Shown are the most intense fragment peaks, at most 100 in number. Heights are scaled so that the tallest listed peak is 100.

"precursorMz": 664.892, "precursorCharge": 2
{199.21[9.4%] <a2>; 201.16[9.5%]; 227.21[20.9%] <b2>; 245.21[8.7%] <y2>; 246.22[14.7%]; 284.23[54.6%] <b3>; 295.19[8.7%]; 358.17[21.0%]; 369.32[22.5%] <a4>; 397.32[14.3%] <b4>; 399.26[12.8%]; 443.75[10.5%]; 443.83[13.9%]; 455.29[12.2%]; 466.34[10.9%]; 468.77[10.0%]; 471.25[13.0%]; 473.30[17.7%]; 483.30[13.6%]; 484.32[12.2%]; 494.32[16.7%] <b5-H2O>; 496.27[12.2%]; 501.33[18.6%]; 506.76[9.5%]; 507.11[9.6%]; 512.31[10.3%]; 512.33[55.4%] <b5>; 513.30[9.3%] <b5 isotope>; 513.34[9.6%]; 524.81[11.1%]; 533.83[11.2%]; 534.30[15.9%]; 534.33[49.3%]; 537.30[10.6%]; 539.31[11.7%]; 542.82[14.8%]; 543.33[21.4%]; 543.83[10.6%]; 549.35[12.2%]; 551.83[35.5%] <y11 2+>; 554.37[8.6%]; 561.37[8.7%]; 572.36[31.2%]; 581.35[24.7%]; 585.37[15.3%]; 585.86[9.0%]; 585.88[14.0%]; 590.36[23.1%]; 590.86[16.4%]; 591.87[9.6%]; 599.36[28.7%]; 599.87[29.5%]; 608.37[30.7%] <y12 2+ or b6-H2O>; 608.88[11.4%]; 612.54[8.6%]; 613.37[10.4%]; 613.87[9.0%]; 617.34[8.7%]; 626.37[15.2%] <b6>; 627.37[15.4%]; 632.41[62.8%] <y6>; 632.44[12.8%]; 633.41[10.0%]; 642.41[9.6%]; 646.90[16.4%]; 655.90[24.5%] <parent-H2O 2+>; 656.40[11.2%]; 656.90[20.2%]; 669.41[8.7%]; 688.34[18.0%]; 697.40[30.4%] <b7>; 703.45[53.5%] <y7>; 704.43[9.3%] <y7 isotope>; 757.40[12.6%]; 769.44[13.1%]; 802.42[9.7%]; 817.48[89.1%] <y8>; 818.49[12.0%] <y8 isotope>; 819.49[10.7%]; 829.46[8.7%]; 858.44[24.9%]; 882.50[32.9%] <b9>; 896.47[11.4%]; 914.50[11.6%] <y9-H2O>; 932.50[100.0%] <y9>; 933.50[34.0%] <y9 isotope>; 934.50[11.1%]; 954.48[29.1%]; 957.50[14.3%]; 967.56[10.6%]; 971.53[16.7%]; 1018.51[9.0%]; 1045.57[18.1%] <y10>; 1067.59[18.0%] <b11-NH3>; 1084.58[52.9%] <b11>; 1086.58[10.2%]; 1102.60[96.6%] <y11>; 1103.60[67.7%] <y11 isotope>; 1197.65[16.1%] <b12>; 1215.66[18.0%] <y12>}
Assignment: LLGLDNAGKTTLL
Estimated probability: 99%
Other possibilities: -
Elemental formula: C59H105N15O19; Bonds covered: 10 of 12; Organism: Homo sapiens

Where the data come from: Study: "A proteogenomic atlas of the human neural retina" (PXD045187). Sample organism: Homo sapiens. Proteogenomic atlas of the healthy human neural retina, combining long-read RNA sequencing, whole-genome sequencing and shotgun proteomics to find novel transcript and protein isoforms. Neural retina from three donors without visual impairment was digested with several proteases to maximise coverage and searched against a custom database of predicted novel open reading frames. Conditions of this sample: material: neural retina; clinical group: healthy (no visual impairment). Proteolytic enzyme: chymotrypsin. Spectra from timsTOF Pro 2. The fragment scans are low resolution (about ±0.5 m/z).